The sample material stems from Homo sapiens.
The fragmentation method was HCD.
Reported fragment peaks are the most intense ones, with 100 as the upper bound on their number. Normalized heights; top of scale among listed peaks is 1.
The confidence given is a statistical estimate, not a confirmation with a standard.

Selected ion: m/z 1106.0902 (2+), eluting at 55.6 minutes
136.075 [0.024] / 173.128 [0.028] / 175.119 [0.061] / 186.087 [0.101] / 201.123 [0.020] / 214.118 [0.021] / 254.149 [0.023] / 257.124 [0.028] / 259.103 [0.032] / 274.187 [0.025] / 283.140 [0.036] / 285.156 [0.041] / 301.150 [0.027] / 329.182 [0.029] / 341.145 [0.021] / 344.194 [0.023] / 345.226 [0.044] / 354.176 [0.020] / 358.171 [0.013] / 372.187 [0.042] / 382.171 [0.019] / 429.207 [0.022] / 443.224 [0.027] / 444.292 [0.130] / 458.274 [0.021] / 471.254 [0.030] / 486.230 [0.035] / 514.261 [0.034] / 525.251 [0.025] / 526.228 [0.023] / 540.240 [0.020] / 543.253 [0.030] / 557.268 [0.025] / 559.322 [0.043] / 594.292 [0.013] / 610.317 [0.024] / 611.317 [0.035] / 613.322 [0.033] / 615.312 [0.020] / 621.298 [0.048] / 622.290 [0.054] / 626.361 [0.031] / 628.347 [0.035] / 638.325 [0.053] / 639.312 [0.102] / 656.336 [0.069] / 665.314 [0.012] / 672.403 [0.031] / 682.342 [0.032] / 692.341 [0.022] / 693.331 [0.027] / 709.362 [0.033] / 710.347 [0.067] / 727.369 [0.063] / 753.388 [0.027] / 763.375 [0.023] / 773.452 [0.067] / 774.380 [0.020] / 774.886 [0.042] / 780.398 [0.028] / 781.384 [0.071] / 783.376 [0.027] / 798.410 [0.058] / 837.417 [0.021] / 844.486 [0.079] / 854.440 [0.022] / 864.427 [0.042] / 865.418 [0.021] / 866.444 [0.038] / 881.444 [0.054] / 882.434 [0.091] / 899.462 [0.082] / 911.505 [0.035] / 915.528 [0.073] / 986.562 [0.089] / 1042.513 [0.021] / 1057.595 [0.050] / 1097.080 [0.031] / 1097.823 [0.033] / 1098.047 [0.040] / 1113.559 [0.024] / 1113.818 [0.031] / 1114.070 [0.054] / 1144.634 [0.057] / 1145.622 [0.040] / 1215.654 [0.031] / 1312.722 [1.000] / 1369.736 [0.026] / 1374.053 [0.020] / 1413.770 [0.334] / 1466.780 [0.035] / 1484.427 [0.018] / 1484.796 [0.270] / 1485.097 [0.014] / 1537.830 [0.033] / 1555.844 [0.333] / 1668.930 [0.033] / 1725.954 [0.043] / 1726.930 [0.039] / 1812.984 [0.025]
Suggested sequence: GQVNSGIAATPASAAAATLDVAVR
ID confidence: very strong
Formula: C93H159N29O33
Theoretical neutral mass: 2210.1655 Da
Bond coverage: 21 of 23
Taxon: Homo sapiens
Measured neutral mass: 2210.166 Da
Peak assignments: 175.119 y1 | 274.187 y2 | 345.226 y3 | 444.292 y4 | 559.322 y5 | 672.403 y6 | 773.452 y7 | 844.486 y8 | 915.528 y9 | 986.562 y10 | 1057.595 y11 | 1144.634 y12 | 1312.722 y14 | 1413.770 y15 | 1484.796 y16 | 1555.844 y17 | 1668.930 y18 | 1725.954 y19 | 1812.984 y20 | 186.087 b2 | 285.156 b3 | 486.230 b5 | 543.253 b6 | 656.336 b7 | 727.369 b8 | 798.410 b9 | 899.462 b10 | 1537.830 y17-H2O | 382.171 b4-NH3 | 526.228 b6-NH3 | 638.325 b7-H2O | 639.312 b7-NH3 | 709.362 b8-H2O | 710.347 b8-NH3 | 780.398 b9-H2O | 781.384 b9-NH3 | 881.444 b10-H2O | 882.434 b10-NH3 | 1097.080 parent-H2O++ | 214.118 int. VN | 259.103 int. NSG | 283.140 int. VNS-H2O | 301.150 int. VNS | 329.182 int. SGIA | 358.171 int. VNSG | 372.187 int. NSGI | 429.207 int. QVNS